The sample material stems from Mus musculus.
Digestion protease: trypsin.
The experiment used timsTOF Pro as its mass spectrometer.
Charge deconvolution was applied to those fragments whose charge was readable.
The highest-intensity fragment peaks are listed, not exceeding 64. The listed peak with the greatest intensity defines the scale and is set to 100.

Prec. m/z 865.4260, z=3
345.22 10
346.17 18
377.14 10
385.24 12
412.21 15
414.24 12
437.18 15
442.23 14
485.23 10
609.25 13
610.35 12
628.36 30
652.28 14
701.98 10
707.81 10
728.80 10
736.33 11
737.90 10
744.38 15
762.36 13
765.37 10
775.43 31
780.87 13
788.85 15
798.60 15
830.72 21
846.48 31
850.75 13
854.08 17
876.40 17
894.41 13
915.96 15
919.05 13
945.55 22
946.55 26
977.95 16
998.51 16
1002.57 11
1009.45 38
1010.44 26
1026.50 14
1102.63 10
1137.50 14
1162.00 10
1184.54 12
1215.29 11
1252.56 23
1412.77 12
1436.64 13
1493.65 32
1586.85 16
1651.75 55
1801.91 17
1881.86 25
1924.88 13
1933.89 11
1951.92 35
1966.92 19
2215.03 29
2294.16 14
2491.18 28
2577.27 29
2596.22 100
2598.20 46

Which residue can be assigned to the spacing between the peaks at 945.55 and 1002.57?
The gap equals 57.02 and corresponds to glycine (G), which has a residue mass of 57.02.

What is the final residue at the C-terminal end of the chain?
Lysine (K)

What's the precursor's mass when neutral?
Mass (neutral) 2593.256 Da, computed as (m/z − 1.00728) × 3.

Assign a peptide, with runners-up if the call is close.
{"DKGITIFAVGVGNANQDELETM(+15.99)AGK": "very strong"}

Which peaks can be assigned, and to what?
y7 (765.37); y8 (894.41); y9 (1009.45); y10 (1137.50); y13 (1436.64); y14 (1493.65); y19 (1966.92); y22 (2294.16); b4 (414.24); b6 (628.36); b7 (775.43); b8 (846.48); b9 (945.55); b10 (1002.57); y8-H2O (876.40); b6-H2O (610.35); b9 M+1 (946.55)

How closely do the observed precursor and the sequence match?
The mass error is -5.1 ppm, as the calculated m/z is 865.4304.

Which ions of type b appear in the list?
b4, b6, b7, b8, b9 and b10.

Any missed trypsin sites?
1 missed, following K2.